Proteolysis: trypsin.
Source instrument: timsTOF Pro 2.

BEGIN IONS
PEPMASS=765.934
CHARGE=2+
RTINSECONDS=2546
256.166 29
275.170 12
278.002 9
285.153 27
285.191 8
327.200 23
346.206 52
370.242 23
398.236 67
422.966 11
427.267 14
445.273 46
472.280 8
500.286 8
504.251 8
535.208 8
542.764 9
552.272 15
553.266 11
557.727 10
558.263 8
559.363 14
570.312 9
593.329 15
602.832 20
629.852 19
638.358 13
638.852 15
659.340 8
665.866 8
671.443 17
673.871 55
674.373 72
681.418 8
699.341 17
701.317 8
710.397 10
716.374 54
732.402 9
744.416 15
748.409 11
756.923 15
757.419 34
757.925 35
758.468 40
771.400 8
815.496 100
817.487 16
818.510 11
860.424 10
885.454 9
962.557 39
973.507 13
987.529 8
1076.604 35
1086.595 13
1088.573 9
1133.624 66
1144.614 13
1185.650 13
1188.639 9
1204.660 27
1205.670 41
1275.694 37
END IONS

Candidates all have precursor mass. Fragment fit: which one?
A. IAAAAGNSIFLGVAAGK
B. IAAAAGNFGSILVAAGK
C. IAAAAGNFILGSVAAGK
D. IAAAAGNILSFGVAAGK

B, which is IAAAAGNFGSILVAAGK. For the b and y ions, the match counts are 16 for A, 22 for B, 18 for C and 16 for D.

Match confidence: 99%
Annotation: b3 at 256.166 | y3 at 275.170 | internal-AAAA at 285.153 | b4 at 327.200 | y4 at 346.206 | a5 at 370.242 | b5 at 398.236 | y5 at 445.273 | b7-NH3 at 552.272 | y13 2+ at 602.832 | y14-NH3 2+ at 629.852 | y14 2+ at 638.358 | y7 at 671.443 | y15 2+ at 673.871 | y15 2+ isotope at 674.373 | b8-NH3 at 699.341 | b8 at 716.374 | precursor-H2O 2+ at 756.923 | precursor-NH3 2+ at 757.419 | precursor-NH3 2+ isotope at 757.925 | y8 at 758.468 | y9 at 815.496 | b10 at 860.424 | y10 at 962.557 | b11 at 973.507 | y11 at 1076.604 | b12 at 1086.595 | y12 at 1133.624 | b13 at 1185.650 | y13 at 1204.660 | y13 isotope at 1205.670 | y14 at 1275.694